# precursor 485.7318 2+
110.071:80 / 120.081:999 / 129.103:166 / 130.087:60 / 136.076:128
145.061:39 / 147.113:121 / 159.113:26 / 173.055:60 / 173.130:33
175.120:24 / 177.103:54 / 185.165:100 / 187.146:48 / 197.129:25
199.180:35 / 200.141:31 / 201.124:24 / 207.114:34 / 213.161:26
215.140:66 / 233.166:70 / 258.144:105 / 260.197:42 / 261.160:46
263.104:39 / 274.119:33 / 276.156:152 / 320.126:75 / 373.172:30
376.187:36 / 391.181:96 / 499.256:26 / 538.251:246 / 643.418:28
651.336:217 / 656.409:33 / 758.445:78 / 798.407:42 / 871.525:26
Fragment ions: 147.113 = y1, 276.156 = y2, 391.181 = y3, 538.251 = y4, 651.336 = y5, 798.407 = y6, 173.055 = b2, 320.126 = b3, 129.103 = y1-18, 130.087 = y1-17, 258.144 = y2-18, 373.172 = y3-18, 145.061 = a2, 233.166 = internal-FL-28, 261.160 = internal-FL, 263.104 = internal-FD, 376.187 = internal-LFD, 120.081 = immonium F
Hits:
  DGFLFDEK (prob. 0.99)
Elemental formula: C45H63N9O15; Precursor error: +4.8 ppm; Matched intensity: 72%; Bonds covered: 6 of 7; Measured neutral mass: 969.449 Da; Order taken from the database: D1-G2

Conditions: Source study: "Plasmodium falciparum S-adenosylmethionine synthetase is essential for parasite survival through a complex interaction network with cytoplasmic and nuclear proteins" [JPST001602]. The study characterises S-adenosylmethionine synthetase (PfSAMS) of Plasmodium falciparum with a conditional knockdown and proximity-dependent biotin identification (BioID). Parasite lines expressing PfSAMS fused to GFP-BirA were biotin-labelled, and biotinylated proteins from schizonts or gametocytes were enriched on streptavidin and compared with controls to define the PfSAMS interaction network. Experimental condition: organism: Plasmodium falciparum; strain: NF54; extract: streptavidin pull-down of biotinylated proteins; method: nanoLC-MS/MS Orbitrap Exploris 480 DDA positive mode. The digestion used trypsin. Peptide fragmentation: HCD.